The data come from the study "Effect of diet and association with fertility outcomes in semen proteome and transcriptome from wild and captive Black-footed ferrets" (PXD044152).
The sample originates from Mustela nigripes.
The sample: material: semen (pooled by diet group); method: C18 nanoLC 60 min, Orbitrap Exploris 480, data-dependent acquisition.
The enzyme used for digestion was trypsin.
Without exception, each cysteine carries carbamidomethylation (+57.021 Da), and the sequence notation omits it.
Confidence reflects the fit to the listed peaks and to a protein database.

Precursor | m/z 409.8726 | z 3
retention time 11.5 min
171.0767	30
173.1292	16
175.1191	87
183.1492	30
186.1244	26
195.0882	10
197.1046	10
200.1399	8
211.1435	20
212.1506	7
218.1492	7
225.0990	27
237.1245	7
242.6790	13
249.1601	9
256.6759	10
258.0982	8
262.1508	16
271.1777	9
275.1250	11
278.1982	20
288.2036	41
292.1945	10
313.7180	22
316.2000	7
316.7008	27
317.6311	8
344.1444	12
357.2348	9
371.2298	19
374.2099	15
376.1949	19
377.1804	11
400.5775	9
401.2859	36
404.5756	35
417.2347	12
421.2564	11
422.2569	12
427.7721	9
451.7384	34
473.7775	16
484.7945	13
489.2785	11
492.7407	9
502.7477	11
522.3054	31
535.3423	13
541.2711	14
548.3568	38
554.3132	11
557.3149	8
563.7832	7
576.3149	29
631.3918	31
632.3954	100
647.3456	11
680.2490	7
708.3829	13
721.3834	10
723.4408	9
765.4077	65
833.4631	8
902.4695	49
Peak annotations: 175.1191 = y1, 288.2036 = y2, 401.2859 = y3, 548.3568 = y4, 708.3829 = y5, 765.4077 = y6, 902.4695 = y7, 451.7384 = y7^2, 563.7832 = y9^2, 271.1777 = y2-NH3, 171.0767 = b2-H2O
Peptide: TSHHGCFLLR
Posterior probability: 99%
Mods: only the fixed ones | Monoisotopic mass: 1226.5979 Da | Backbone bonds with an ion: 8 of 9 | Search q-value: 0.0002 | Order not fixed by the main ion series: S2-H3